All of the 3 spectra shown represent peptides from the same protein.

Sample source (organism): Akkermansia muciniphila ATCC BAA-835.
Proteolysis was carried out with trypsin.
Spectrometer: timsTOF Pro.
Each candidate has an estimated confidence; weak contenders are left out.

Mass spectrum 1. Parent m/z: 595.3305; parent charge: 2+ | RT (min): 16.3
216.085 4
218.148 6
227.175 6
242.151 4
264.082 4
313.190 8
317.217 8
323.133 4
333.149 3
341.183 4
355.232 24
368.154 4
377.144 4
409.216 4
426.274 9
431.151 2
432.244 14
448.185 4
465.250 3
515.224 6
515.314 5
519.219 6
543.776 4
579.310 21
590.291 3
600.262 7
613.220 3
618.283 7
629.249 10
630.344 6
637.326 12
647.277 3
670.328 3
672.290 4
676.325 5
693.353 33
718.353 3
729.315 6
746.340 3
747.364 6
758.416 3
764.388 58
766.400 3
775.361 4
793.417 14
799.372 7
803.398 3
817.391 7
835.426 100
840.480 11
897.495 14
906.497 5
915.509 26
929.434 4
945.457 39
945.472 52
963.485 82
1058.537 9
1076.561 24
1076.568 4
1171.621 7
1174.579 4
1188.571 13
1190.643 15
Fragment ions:
ion	m/z
y2 +AK	218.148
y3 +V	317.217
y4 +D	432.244
y5 +F	579.310
y6 +N	693.353
y7 +A	764.388
y8 +A	835.426
y9 +Q	963.485
y10 +L	1076.568
b2 +LL	227.175
b3 +Q	355.232
b4 +A	426.274
b7 +ANF	758.416
y6-NH3	676.325
y7-NH3	747.364
y8-H2O 2+	409.216
y9-H2O	945.472
int(LQ)	242.151
int(NFD)	377.144
Leading candidate: LLQAANFDVAK
Confidence in the match: firm, 99%

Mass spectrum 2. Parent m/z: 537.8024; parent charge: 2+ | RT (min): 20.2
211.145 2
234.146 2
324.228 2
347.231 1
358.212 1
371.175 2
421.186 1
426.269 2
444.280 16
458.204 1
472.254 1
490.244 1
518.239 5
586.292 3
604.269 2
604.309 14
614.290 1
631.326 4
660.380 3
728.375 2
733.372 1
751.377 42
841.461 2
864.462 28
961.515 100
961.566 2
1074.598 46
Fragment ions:
ion	m/z
y2 +SK	234.146
y3 +L	347.231
y4 +P	444.280
y5 +C[Carbamidomethyl]	604.309
y6 +F	751.377
y7 +I	864.462
y8 +P	961.515
b2 +LP	211.145
b3 +I	324.228
b5 +FC[Carbamidomethyl]	631.326
b6 +P	728.375
b7 +L	841.461
y4-H2O	426.269
y5-H2O	586.292
y6-H2O	733.372
y8-H2O 2+	472.254
parent	1074.598
int(PIF)	358.212
int(C[Carbamidomethyl]PL)	371.175
int(IFC[Carbamidomethyl])	421.186
int(C[Carbamidomethyl]PLS)	458.204
int(PIFC[Carbamidomethyl])	518.239
Leading candidate: LPIFC[Carbamidomethyl]PLSK
Confidence in the match: firm, 99%

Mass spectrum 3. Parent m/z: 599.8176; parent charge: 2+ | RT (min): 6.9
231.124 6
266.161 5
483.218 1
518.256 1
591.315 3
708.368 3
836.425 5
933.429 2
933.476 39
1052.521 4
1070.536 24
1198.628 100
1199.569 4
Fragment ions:
ion	m/z
y5	708.368
y6 +Q	836.425
y7 +P	933.476
y8 +H	1070.536
b2 +KH	266.161
y8-H2O	1052.521
parent	1198.628
int(PQQE)	483.218
Leading candidate: KHPQQEYIR
Confidence in the match: firm, 99%

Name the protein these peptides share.
ATP-dependent Clp protease ATP-binding subunit ClpX (clpX, B2UQZ1).

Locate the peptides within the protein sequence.
LLQAANFDVAK (206-216), KHPQQEYIR (270-278), LPIFCPLSK (349-357).

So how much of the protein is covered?
The sequence coverage is 29 of 456 residues, equal to 6%.